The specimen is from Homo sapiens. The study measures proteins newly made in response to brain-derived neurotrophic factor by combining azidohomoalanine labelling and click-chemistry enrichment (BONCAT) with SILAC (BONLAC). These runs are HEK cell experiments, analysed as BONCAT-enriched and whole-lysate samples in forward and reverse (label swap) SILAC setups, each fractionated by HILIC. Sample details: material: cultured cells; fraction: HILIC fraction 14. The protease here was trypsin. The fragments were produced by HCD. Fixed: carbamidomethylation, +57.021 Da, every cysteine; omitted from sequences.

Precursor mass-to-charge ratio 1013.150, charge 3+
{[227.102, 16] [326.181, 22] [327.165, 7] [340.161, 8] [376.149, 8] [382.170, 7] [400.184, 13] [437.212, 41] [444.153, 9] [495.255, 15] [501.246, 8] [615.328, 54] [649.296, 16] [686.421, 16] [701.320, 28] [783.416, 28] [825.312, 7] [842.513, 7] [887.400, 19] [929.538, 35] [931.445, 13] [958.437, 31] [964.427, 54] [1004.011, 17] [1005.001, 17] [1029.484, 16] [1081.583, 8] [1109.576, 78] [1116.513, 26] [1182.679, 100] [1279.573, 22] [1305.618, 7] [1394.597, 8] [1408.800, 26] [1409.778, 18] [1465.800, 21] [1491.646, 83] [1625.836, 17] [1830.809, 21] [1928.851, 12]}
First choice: KMGQAVPAPTGAPPGGQPDYSAAWAEYYR at M+1
Confidence: 0.90
Other possibilities: none
Chemical formula: C137H198N36O41S
Calculated monoisotopic mass: 3035.4236 Da
Bond coverage: 13 of 28
Species: Homo sapiens
Matched peaks:
int(APTG) 327.17
int(PGGQ) 340.16
int(PDY) 376.15
int(PPGGQ) 437.21
int(PAPTGA) 495.26
y(3)+ 501.25
b(6)+ 615.33
y(5)+ 701.32
b(8)+ 783.42
y(6)+ 887.40
y(7)+ 958.44
y(17)++ 964.43
y(8)+ 1029.48
a(12)+ 1081.58
b(12)+ 1109.58
y(9)+ 1116.51
y(10)+ 1279.57
y(11)+ 1394.60
y(12)+ 1491.65
y(16)+ 1830.81